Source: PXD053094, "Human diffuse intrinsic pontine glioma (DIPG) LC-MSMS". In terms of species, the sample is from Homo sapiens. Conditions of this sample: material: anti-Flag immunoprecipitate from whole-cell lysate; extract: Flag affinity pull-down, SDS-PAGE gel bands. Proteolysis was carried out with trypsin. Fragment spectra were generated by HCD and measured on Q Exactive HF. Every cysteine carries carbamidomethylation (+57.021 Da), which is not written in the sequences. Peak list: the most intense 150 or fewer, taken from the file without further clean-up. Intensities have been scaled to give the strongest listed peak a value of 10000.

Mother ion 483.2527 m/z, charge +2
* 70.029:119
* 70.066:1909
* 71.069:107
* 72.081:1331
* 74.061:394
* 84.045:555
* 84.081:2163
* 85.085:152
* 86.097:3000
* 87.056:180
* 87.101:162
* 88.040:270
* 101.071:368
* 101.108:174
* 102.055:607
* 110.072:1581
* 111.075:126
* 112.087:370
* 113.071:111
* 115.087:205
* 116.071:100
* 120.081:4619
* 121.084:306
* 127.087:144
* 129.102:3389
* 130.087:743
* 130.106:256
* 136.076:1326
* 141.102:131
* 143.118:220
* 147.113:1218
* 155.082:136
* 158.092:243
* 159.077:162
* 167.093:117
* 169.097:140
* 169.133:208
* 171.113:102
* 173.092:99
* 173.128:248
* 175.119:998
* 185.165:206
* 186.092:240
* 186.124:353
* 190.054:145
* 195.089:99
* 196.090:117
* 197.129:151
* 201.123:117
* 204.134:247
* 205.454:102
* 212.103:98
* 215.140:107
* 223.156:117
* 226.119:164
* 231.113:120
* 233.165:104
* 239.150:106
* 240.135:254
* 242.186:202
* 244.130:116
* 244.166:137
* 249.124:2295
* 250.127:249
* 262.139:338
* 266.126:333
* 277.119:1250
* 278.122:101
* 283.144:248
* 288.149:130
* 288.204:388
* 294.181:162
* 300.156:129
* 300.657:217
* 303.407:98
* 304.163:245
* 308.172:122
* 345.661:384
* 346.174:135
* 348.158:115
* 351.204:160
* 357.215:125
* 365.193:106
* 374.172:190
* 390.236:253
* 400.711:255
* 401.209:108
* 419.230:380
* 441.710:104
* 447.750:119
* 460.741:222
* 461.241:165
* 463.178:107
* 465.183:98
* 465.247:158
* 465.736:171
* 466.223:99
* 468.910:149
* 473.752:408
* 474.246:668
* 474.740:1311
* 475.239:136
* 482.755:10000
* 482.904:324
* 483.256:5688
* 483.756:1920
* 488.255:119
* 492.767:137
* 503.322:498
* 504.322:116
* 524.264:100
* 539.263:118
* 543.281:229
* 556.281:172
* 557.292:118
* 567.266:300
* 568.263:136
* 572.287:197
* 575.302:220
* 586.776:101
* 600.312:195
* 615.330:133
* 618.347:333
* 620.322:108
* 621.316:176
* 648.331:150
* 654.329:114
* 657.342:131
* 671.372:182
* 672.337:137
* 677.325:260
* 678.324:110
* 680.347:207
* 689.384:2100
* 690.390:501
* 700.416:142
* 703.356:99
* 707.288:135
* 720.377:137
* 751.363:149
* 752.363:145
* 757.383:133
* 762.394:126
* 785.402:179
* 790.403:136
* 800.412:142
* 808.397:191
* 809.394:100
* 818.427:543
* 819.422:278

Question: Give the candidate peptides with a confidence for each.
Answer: FEADLKDK (99%)

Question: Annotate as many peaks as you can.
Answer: 120.08: imm F | 129.10: y1-H2O | 86.10: imm L/I | 249.12: a2 | 84.08: imm K-NH3 | 689.38: y6 | 474.74: prec-NH3²⁺ | 277.12: b2 | 147.11: y1 | 130.09: y1-NH3 | 474.25: prec-H2O²⁺ | 102.06: imm E | 84.05: imm E-H2O | 818.43: y7 | 690.39: y6 iso1 | 503.32: y4 | 262.14: y2 | 618.35: y5 | 121.08: imm F iso1 | 88.04: imm D | 130.11: y1-H2O iso1 | 400.71: y7-H2O²⁺ | 390.24: y3 | 250.13: a2 iso1 | 242.19: int(LK) | 671.37: y6-H2O | 101.11: imm K | 87.10: imm L/I iso1 | 85.09: imm K-NH3 iso1 | 800.41: y7-H2O | 475.24: prec-NH3²⁺ iso1 | 300.16: int(ADL) | 357.22: int(DLK) | 244.13: y2-H2O | 504.32: y4 iso1 | 348.16: b3 | 401.21: y7-H2O²⁺ iso1 | 463.18: b4 | 278.12: b2 iso1

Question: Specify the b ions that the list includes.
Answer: b2, b3 and b4.